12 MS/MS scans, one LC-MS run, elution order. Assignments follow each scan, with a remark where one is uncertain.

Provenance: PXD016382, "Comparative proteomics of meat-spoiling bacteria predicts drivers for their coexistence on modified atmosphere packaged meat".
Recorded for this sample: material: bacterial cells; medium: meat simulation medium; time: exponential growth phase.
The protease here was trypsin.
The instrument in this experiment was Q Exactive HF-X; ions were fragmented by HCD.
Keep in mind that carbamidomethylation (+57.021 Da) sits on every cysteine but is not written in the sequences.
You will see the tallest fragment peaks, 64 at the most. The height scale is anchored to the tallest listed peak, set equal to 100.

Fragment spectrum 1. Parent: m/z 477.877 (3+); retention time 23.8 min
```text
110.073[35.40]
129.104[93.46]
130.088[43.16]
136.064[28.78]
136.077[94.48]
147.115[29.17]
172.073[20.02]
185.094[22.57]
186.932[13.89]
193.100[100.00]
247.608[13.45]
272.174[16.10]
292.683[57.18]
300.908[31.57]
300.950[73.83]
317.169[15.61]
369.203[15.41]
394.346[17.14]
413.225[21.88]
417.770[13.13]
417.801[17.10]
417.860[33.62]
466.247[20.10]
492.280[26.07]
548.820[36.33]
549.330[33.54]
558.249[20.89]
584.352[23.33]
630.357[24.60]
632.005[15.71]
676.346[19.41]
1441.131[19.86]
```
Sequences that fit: not identified
Measured neutral mass: 1430.609 Da

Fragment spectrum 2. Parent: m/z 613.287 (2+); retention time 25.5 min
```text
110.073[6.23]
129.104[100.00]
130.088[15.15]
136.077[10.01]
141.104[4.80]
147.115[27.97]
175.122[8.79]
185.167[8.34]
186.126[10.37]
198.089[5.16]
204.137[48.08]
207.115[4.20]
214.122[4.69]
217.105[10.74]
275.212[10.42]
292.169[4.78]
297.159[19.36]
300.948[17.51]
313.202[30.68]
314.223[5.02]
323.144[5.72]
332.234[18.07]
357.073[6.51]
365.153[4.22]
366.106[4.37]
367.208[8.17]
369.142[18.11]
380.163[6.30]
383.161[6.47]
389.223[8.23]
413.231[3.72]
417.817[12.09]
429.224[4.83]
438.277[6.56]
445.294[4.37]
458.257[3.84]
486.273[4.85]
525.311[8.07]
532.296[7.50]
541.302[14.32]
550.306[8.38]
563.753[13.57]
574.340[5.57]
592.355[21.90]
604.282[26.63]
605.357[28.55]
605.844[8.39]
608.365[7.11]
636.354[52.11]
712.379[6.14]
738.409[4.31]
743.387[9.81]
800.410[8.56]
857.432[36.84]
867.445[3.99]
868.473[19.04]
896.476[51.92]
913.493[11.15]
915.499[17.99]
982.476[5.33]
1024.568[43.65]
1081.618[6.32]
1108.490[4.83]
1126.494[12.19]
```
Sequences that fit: no peptide assigned
Measured neutral mass: 1224.559 Da

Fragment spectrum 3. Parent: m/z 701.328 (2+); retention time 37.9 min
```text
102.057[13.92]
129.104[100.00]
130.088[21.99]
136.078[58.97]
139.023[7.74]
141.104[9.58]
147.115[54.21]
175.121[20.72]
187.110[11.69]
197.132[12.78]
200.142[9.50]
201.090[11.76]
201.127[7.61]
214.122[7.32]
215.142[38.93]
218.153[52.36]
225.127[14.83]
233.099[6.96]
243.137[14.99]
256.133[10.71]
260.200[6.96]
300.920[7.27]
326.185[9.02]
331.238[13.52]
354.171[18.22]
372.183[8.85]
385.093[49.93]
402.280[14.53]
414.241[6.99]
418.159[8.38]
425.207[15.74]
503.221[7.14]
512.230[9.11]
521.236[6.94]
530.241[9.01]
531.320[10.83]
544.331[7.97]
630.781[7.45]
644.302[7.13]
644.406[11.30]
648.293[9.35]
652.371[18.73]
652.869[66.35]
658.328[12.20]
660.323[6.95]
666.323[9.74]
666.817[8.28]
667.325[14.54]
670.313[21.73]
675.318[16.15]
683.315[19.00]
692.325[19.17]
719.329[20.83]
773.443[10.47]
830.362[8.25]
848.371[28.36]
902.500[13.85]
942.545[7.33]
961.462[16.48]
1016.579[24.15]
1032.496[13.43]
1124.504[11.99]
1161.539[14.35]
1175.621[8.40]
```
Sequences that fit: no confident match
Measured neutral mass: 1400.641 Da

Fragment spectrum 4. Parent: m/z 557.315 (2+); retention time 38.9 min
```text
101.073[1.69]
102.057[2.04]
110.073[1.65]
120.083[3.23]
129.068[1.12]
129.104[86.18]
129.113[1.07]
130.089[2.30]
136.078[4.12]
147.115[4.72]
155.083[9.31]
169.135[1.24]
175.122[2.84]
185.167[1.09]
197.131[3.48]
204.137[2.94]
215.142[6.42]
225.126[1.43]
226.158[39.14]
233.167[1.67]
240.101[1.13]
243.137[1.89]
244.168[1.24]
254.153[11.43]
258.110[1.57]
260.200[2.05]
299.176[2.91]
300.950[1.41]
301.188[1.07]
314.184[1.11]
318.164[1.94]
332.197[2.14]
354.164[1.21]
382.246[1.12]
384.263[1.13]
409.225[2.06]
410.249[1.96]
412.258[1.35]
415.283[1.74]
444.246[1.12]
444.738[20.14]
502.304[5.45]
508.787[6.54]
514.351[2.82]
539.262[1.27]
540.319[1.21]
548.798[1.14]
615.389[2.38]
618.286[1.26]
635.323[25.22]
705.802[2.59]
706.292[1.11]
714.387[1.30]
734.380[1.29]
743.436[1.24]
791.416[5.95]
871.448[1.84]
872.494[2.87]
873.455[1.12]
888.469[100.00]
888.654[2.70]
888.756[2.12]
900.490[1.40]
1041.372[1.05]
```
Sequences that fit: no peptide assigned
Measured neutral mass: 1112.615 Da

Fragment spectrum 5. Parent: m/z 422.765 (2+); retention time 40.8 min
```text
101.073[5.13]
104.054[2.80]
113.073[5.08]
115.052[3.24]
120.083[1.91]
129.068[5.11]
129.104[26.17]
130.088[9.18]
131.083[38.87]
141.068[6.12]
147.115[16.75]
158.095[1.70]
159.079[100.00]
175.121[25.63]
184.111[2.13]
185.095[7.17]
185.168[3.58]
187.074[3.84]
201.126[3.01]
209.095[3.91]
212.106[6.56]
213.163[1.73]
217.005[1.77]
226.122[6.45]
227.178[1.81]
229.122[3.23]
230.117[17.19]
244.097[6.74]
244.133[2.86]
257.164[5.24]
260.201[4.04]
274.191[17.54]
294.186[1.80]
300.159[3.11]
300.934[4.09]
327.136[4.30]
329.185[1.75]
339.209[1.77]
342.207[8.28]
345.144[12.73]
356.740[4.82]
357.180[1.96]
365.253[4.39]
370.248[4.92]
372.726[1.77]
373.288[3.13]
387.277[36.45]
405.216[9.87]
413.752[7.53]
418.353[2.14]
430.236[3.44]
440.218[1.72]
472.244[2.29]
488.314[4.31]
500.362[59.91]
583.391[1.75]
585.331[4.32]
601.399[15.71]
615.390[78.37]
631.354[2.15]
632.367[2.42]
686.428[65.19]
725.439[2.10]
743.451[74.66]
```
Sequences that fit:
1) DKLDLLK (confidence 90%)
Monoisotopic mass: 843.5066 Da
Bond coverage: 6 of 6
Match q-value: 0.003
Measured neutral mass: 843.515 Da
Annotated peaks: y1-H2O (129.104) | y1-NH3 (130.088) | y1 (147.115) | b2-H2O (226.122) | b2 (244.133) | y2 (260.201) | b3-H2O (339.209) | y6-NH3(2+) (356.740) | y6(2+) (365.253) | y3 (373.288) | b4 (472.244) | y4 (488.314) | y5-H2O (583.391) | b5 (585.331) | y5 (601.399)
Probably mixed in: TGADLLVR, 2+, precursor 422.75. Ions: b2 (159.079) | y1 (175.121) | b3 (230.117) | y2 (274.191) | b4 (345.144) | y3 (387.277) | y4 (500.362) | y5 (615.390) | y6 (686.428) | y7 (743.451)

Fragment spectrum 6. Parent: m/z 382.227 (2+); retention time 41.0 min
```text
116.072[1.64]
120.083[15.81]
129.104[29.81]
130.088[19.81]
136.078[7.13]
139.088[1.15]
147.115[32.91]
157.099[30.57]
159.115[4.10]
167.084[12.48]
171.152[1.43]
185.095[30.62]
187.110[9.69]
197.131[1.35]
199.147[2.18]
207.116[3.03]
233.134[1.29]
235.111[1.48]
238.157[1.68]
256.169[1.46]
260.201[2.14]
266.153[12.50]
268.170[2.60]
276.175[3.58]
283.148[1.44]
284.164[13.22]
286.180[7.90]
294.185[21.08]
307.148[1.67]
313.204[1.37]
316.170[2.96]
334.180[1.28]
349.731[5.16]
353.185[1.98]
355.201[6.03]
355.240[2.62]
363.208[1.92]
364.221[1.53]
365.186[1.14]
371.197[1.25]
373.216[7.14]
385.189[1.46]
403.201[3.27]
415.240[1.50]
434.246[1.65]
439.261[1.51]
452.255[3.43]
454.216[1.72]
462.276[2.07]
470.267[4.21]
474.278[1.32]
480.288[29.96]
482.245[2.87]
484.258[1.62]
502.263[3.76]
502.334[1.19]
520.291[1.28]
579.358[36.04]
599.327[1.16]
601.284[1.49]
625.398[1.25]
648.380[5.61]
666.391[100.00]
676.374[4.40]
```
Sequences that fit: none found
Measured neutral mass: 762.439 Da

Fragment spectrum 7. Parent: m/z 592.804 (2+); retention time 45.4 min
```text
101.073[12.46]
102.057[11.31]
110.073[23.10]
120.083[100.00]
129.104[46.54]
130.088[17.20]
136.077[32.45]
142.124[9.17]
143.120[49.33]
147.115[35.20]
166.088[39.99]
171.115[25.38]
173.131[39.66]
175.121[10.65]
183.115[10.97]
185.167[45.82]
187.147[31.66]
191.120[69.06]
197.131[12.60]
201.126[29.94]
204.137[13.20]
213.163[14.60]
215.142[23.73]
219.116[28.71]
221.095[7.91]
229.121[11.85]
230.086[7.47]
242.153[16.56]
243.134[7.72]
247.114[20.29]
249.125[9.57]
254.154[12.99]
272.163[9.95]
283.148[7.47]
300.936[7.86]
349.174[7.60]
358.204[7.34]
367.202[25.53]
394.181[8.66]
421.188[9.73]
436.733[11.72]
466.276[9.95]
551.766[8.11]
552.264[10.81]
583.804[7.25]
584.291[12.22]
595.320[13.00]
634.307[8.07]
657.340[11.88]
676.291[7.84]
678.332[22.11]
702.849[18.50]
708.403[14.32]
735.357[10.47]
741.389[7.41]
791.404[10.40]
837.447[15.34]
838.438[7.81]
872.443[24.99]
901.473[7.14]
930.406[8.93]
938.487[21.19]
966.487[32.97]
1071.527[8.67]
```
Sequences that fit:
1) AFEEIEVYGK (confidence 98%)
Monoisotopic mass: 1183.5761 Da
Bond coverage: 8 of 9
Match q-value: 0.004
Protein match: YlbF family regulator (RAK27_16815, A0AAW9K923)
Measured neutral mass: 1183.593 Da
Annotated peaks: immonium E (102.057) | immonium F (120.083) | y1-H2O (129.104) | y1-NH3 (130.088) | immonium Y (136.077) | y1 (147.115) | a2 (191.120) | y2 (204.137) | b2 (219.116) | y3 (367.202) | y4 (466.276) | precursor-H2O(2+) (583.804) | precursor-NH3(2+) (584.291) | y5 (595.320) | y6 (708.403) | y7 (837.447) | y8 (966.487)

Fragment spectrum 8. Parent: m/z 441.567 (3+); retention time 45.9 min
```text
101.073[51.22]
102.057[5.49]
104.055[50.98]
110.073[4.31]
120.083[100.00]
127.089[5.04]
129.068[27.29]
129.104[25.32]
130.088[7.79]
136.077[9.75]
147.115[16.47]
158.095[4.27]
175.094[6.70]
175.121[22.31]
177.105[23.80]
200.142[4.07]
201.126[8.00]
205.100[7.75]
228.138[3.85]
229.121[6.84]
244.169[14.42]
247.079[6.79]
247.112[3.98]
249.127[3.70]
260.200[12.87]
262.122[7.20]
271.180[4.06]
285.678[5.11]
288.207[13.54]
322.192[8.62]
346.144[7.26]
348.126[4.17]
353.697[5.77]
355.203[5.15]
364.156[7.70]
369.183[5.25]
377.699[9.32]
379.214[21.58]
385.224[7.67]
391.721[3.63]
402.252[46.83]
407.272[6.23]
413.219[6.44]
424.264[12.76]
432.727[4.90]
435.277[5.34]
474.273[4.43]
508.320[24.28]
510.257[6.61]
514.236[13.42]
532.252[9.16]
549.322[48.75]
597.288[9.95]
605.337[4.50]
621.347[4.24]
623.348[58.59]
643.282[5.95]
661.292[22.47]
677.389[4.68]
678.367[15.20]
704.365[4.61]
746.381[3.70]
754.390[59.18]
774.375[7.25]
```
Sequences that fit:
1) ALHLYQSMGFR (confidence 80%)
2) another sequence or form (confidence 20%)
Measured neutral mass: 1321.679 Da
Annotated peaks: immonium Q (101.073) | immonium M (104.055) | immonium H (110.073) | immonium F (120.083) | immonium Y (136.077) | y1-NH3 (158.095) | y1 (175.121) | b3 (322.192) | y3 (379.214) | b4 (435.277) | y4 (510.257) | y5 (597.288)

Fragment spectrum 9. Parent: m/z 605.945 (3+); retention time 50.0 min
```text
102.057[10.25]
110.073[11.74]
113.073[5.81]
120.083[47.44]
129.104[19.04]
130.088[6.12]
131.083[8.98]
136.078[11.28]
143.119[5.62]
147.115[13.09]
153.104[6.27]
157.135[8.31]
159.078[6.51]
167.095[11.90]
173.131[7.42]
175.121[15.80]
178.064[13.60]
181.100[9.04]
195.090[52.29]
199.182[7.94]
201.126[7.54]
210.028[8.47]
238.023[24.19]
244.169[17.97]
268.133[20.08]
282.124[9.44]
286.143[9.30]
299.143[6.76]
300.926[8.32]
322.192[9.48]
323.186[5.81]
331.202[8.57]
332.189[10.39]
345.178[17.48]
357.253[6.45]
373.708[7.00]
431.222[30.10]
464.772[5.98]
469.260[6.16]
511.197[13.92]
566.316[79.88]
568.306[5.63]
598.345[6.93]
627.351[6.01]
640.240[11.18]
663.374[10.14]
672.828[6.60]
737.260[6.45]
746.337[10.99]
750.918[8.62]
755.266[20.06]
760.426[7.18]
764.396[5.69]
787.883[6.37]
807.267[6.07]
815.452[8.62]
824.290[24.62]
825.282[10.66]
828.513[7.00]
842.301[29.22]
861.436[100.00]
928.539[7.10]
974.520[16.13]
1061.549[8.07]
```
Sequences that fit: no confident match
Measured neutral mass: 1814.813 Da

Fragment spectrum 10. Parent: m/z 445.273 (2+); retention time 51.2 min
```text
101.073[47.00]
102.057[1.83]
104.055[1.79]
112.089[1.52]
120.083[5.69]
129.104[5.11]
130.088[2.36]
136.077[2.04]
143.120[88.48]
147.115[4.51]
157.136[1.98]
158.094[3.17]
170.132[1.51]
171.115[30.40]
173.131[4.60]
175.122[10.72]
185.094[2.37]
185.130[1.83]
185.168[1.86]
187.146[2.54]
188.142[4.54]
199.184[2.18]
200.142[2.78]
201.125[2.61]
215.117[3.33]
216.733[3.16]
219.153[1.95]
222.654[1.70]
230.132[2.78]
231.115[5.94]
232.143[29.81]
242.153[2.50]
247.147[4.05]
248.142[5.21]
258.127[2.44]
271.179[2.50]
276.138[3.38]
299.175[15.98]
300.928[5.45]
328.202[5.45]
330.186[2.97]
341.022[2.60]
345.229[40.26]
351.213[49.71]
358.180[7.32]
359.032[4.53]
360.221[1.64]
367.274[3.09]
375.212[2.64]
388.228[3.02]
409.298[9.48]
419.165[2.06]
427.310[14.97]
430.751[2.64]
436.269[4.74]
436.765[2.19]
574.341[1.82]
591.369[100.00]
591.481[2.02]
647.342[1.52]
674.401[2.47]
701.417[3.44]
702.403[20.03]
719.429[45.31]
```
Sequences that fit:
1) GLQFVLGR (confidence 95%)
Monoisotopic mass: 888.5181 Da
Bond coverage: 6 of 7
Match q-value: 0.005
Protein match: Helicase-exonuclease AddAB subunit AddB (addB, A0AAW9K0A0)
Measured neutral mass: 888.531 Da
Annotated peaks: immonium Q (101.073) | immonium R-NH3 (112.089) | immonium F (120.083) | a2 (143.120) | y1-NH3 (158.094) | b2 (171.115) | y1 (175.122) | y2-NH3 (215.117) | internal-FV-CO (219.153) | y4(2+) (222.654) | y2 (232.143) | internal-LQ (242.153) | internal-FV (247.147) | internal-QF-CO (248.142) | a3 (271.179) | internal-QF (276.138) | b3 (299.175) | y3-NH3 (328.202) | y3 (345.229) | y6(2+) (360.221) | precursor-H2O(2+) (436.269) | y5-NH3 (574.341) | y5 (591.369) | y6-NH3 (702.403) | y6 (719.429)

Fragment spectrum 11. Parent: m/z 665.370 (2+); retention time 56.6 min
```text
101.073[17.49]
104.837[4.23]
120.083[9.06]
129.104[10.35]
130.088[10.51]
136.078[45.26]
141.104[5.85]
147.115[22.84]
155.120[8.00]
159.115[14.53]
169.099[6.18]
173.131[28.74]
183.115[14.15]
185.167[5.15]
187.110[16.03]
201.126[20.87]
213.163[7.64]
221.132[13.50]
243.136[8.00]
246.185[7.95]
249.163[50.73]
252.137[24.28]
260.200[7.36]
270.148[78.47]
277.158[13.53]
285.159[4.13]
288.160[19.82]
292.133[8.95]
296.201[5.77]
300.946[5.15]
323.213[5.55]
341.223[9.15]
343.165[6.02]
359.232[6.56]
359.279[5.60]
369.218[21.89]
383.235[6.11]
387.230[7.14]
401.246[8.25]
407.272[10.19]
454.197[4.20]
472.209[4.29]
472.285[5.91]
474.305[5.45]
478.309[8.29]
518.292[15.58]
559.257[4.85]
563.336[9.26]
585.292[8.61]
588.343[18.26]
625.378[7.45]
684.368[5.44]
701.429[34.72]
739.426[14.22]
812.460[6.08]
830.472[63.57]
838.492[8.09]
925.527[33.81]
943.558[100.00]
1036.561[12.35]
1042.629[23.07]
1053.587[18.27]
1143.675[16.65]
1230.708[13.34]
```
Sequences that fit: no reliable match
Measured neutral mass: 1328.725 Da

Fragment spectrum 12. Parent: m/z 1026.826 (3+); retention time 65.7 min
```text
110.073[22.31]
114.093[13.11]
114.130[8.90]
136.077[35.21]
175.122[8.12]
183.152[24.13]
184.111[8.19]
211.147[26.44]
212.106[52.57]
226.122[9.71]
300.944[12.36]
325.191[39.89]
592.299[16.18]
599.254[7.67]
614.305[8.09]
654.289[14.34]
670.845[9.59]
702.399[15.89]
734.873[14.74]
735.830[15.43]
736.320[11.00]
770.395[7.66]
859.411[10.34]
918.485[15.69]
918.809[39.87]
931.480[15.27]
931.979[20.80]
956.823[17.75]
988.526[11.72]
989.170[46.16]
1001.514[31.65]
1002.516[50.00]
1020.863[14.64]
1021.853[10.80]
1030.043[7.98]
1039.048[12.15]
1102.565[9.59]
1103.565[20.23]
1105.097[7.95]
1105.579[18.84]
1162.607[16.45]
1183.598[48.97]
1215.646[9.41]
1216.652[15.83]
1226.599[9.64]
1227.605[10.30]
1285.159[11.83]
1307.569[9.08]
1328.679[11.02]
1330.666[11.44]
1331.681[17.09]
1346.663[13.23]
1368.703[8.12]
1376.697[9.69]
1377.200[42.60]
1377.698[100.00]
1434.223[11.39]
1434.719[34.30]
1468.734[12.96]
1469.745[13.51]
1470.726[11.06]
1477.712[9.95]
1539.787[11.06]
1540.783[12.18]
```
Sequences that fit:
1) MGEEPTHEDVLSYIMYPQVFLEYCK (confidence 60%)
2) another sequence or form (confidence 40%)
Measured neutral mass: 3077.456 Da
Annotated peaks: immonium H (110.073) | immonium Y (136.077) | y9(2+) (592.299) | y4 (599.254) | b12-H2O(2+) (654.289) | b13-H2O(2+) (735.830) | y6 (859.411) | y9 (1183.598) | b12-H2O (1307.569) | y10 (1346.663) | y11 (1477.712)
Probably mixed in: LPNPSMIDEEVIVVAHDLTPSDTAQLNR, 3+, precursor 1025.54. Ions: y1 (175.122) | b2 (211.147) | b3 (325.191) | y6 (702.399) | y9 (1001.514) | y10 (1102.565) | y11 (1215.646)